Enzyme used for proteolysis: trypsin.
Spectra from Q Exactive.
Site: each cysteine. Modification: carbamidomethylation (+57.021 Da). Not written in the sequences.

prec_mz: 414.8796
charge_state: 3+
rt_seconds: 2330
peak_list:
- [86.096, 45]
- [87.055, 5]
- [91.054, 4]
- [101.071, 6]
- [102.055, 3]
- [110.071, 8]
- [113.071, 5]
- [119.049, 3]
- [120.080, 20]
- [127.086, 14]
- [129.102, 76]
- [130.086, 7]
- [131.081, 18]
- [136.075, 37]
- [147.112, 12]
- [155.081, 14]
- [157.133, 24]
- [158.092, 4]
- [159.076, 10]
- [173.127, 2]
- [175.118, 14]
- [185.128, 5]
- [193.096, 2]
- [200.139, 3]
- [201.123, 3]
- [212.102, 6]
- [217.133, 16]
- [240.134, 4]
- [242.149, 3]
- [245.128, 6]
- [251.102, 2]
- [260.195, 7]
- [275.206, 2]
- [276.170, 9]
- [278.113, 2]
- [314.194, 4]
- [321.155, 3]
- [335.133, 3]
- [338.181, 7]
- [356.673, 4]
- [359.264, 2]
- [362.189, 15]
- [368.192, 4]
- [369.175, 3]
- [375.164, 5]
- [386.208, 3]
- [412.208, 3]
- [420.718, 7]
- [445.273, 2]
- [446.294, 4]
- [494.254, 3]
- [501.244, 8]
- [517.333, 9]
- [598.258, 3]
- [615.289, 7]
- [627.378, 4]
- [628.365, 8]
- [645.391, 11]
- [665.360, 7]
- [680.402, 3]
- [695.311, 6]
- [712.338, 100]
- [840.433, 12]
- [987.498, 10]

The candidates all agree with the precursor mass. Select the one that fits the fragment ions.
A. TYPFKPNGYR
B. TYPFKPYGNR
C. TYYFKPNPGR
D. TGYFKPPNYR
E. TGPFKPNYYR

Chosen: E (TGPFKPNYYR).

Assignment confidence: 0.99
Marked peaks:
N immonium	87.055
F immonium	120.080
int(GP-CO)	127.086
a2	131.081
Y immonium	136.075
int(GP)	155.081
y1-NH3	158.092
b2	159.076
y1	175.118
int(PN)	212.102
int(PF-CO)	217.133
int(PF)	245.128
int(FK)	276.170
int(NY)	278.113
y2-NH3	321.155
y2	338.181
y5²⁺	356.673
y8³⁺	362.189
int(PNY)	375.164
y6-NH3²⁺	412.208
y6²⁺	420.718
y7²⁺	494.254
y3	501.244
y4-NH3	598.258
y4	615.289
y5-NH3	695.311
y5	712.338
y6	840.433
y7	987.498